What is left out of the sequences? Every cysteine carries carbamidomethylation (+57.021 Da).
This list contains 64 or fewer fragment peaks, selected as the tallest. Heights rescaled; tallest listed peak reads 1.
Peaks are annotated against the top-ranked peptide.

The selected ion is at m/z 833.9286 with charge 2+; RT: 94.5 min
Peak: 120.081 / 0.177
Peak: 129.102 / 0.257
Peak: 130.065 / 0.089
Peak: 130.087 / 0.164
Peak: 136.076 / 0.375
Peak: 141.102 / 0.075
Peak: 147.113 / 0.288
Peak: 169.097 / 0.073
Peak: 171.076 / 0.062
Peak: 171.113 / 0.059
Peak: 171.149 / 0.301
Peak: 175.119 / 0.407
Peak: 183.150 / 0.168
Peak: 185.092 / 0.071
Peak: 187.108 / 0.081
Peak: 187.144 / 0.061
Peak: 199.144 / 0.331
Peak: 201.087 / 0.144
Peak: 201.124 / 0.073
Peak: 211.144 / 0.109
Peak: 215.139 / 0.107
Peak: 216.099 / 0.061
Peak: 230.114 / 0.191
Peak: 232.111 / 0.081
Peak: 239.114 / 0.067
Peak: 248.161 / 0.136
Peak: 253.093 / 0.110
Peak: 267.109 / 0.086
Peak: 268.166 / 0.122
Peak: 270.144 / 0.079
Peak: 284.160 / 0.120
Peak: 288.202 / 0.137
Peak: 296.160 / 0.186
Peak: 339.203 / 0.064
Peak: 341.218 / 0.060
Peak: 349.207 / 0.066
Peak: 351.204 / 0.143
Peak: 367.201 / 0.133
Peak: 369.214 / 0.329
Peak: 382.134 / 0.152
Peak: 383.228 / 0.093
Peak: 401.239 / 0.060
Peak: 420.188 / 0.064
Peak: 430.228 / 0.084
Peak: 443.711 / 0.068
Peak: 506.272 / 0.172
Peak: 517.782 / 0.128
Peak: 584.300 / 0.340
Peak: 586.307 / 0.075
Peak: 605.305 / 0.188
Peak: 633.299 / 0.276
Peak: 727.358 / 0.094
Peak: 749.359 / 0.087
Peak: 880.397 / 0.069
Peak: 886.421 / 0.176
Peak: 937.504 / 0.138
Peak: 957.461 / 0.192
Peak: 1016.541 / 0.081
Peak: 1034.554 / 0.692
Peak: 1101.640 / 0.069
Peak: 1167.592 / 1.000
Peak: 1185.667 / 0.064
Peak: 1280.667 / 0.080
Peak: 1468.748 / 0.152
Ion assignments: y10 = 1034.554; Imm-Y = 136.076; y1 = 147.113; b6 = 633.299; y1-H2O = 129.102; a6 = 605.305; b3 = 296.160; b10++ = 506.272; y1-NH3 = 130.087; y9 = 937.504; y2 = 248.161; b4 = 367.201; y10++ = 517.782; a3 = 268.166; y7 = 727.358; y10-H2O = 1016.541; y11++ = 586.307; y3 = 349.207; a4 = 339.203; AGS internal = 216.099
ID: [-17.0265]-QALAEHPPLAGSYTTK (prob. 0.99)
Precursor error: +3.8 ppm | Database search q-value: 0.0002 | Taxon: Caenorhabditis elegans

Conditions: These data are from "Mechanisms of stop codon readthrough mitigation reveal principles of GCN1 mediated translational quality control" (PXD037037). The study's record names Caenorhabditis elegans and Homo sapiens. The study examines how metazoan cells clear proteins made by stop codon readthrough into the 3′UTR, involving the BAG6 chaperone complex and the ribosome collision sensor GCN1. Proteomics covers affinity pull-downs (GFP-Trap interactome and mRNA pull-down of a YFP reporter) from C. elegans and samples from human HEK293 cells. The protease used was trypsin. Tandem mass spectra were obtained on Q Exactive HF by means of HCD fragmentation.